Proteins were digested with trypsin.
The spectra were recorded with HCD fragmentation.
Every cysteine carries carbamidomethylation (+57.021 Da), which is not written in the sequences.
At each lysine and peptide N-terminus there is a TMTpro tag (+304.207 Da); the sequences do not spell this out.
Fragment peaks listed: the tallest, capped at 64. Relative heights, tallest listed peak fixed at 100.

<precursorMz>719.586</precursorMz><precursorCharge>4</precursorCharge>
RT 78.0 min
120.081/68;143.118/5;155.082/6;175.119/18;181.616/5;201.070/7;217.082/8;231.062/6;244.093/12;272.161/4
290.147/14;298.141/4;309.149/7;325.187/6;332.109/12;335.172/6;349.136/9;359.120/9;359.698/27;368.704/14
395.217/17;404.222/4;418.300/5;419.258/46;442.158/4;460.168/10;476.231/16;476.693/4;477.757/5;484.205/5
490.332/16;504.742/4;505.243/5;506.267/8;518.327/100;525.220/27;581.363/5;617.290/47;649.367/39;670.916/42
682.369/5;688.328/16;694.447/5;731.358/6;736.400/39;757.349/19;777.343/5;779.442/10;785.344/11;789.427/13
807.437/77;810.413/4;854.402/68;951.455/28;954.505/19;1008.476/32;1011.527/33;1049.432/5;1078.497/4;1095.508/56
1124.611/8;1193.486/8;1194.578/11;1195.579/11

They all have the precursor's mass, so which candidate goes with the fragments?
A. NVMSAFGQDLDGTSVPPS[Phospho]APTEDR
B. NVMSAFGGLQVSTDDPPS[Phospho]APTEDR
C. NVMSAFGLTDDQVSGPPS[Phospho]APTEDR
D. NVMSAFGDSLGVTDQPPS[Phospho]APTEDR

Choice C (NVMSAFGLTDDQVSGPPS[Phospho]APTEDR). The matched b and y ions number 15 for A, 15 for B, 17 for C and 15 for D.

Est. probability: 99%
Ions assigned: immonium F at 120.081 | internal GP at 155.082 | y1 at 175.119 | internal TD at 217.082 | internal DD at 231.062 | internal DQ at 244.093 | internal GLT at 272.161 | y2 at 290.147 | y5^2 at 309.149 | internal TDD at 332.109 | internal DDQ at 359.120 | b1 at 419.258 | internal TDDQ at 460.168 | y9-98^2 at 476.231 | y8^2 at 476.693 | a2 at 490.332 | y10-98^2 at 504.742 | y10-98^2+i at 505.243 | b2 at 518.327 | y9^2 at 525.220 | y5 at 617.290 | b3 at 649.367 | y6 at 688.328 | b4 at 736.400 | y7-98 at 757.349 | a5 at 779.442 | b5-18 at 789.427 | b5 at 807.437 | y8-98 at 854.402 | y9-98 at 951.455 | b6 at 954.505 | y10-98 at 1008.476 | b7 at 1011.527 | y9 at 1049.432 | y11-98 at 1095.508 | b8 at 1124.611 | y11 at 1193.486 | y12-98 at 1194.578 | y12-98+i at 1195.579